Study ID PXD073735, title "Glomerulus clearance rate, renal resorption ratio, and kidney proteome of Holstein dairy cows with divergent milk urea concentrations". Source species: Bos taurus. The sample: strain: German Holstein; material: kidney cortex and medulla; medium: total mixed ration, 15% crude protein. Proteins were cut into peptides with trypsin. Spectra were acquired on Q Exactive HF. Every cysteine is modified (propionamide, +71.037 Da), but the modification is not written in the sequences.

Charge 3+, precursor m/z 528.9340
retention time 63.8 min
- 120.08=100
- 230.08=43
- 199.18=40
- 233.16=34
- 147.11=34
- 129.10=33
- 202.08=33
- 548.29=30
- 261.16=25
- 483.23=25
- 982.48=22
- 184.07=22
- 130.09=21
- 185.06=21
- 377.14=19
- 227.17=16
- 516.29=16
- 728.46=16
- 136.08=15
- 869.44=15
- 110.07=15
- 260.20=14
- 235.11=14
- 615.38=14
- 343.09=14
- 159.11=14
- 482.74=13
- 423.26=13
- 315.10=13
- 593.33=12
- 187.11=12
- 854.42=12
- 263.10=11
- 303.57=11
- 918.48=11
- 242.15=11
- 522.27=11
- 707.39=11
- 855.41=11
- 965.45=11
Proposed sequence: NDFLIQM[Oxidation]FHYIK (99%)
Modifications: oxidation on M7
Calculated monoisotopic mass: 1583.7806 Da
Error: -0.3 ppm
Explained intensity: 76%
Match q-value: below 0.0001
Source protein: Aspartoacylase (ASPA, P46446)
Neutral mass: 1583.780 Da
Order not fixed by the main ion series: N1-D2, F8-H9
Ions assigned:
120.08  imm F
230.08  b2
199.18  int. LI-28
233.16  int. FL-28
147.11  y1
129.10  y1-18
202.08  a2
548.29  y8^2
261.16  int. FL
483.23  y7-17^2
982.48  y7
130.09  y1-17
377.14  b3
227.17  int. LI
516.29  y8-64^2
136.08  imm Y
110.07  imm H
260.20  y2
235.11  int. DF-28
423.26  y3
854.42  y6
263.10  int. DF
918.48  y7-64
242.15  int. IQ
707.39  y5
965.45  y7-17